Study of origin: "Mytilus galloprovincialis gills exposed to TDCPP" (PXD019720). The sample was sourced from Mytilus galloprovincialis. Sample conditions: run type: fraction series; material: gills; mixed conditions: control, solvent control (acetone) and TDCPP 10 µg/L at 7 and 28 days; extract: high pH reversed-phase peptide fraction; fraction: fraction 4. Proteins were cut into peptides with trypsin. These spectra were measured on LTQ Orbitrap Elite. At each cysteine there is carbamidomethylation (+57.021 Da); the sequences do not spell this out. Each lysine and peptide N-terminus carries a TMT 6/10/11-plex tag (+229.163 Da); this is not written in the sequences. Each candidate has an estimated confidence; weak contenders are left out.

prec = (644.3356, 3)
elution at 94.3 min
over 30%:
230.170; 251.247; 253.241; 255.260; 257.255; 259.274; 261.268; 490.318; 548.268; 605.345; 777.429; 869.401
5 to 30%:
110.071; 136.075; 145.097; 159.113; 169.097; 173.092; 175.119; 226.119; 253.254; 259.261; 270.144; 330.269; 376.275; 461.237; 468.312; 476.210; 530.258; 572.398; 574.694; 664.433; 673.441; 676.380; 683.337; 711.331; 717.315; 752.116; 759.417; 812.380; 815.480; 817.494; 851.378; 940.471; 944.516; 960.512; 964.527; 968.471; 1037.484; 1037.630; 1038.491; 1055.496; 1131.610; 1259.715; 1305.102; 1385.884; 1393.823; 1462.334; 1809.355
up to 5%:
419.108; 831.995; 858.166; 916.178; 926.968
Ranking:
  ACSYTGVSVTADNK - firm
Mods: only the fixed ones; Monoisotopic mass: 1929.9872 Da; Error: -1.1 ppm; Matched intensity: 39%; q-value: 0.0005; Measured neutral mass: 1929.985 Da
Labelled peaks:
136.075: Imm-Y
230.170: intact tag
376.275: y_1+
461.237: b_2+
490.318: y_2+
530.258: b_3-H2O+
548.268: b_3+
605.345: y_3+
676.380: y_4+
683.337: a_4+
711.331: b_4+
759.417: y_5-H2O+
777.429: y_5+
812.380: b_5+
869.401: b_6+
940.471: a_7+
968.471: b_7+
1037.484: b_8-H2O+
1055.496: b_8+